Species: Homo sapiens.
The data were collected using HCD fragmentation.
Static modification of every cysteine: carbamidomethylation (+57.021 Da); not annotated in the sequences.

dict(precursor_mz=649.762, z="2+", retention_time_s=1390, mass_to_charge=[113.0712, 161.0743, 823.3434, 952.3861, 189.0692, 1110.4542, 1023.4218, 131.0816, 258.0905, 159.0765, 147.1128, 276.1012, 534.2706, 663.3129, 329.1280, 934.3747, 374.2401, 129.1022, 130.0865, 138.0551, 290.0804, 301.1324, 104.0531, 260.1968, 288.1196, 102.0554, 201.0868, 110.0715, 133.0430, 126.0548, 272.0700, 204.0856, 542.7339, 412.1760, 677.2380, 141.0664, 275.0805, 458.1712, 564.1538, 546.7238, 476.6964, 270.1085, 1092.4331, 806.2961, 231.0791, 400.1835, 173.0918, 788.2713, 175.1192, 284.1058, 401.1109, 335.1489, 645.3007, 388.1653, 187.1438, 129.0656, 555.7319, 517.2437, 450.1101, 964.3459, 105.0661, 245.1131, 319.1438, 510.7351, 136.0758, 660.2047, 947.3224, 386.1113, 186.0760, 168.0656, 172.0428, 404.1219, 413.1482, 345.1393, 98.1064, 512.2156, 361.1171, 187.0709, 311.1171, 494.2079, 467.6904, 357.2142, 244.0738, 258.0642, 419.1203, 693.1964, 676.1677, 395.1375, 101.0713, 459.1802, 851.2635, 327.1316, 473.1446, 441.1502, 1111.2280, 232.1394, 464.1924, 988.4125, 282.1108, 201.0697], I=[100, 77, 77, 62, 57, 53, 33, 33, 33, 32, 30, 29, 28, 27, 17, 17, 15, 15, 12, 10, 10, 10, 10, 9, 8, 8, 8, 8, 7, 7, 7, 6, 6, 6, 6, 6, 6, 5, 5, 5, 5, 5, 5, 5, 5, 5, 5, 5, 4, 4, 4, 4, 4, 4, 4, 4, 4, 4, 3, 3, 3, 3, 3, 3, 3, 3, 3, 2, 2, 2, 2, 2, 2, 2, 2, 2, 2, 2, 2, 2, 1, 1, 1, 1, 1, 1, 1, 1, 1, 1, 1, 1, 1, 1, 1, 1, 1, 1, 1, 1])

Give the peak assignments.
[(161.07, "a2"), (823.34, "y6"), (952.39, "y7"), (189.07, "b2"), (1110.45, "y9"), (1023.42, "y8"), (131.08, "internal SA-28"), (258.09, "b3-18"), (159.08, "internal SA"), (147.11, "y1"), (276.10, "b3"), (534.27, "y4"), (663.31, "y5"), (329.13, "b4-18"), (934.37, "y7-18"), (374.24, "y3"), (129.10, "y1-18"), (130.09, "y1-17"), (290.08, "internal EC"), (104.05, "imm M"), (260.20, "y2"), (288.12, "internal SAE"), (102.06, "imm E"), (201.09, "internal AE"), (133.04, "imm C(cam)"), (272.07, "internal EC-18"), (412.18, "y6^2+"), (141.07, "internal SA-18"), (275.08, "internal CN"), (458.17, "b5-18"), (564.15, "internal CECN"), (546.72, "y9-18^2+"), (476.70, "y7^2+"), (270.11, "internal SAE-18"), (173.09, "internal AE-28"), (401.11, "internal ECE-18"), (645.30, "y5-18"), (388.17, "internal CNI"), (555.73, "y9^2+"), (517.24, "y4-17"), (450.11, "internal CEC"), (386.11, "internal ECN-18"), (404.12, "internal ECN"), (512.22, "y8^2+"), (361.12, "internal AEC"), (467.69, "y7-18^2+"), (357.21, "y3-17"), (419.12, "internal ECE")]

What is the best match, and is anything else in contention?
  GMSAECECNIK, probability 0.99

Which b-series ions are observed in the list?
b2 and b3.

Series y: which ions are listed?
y1, y2, y3, y4, y5, y6, y7, y8 and y9.

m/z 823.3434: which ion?
At m/z 823.3434 the ion is y6, which denotes the last 6 residues (CECNIK), charge 1+.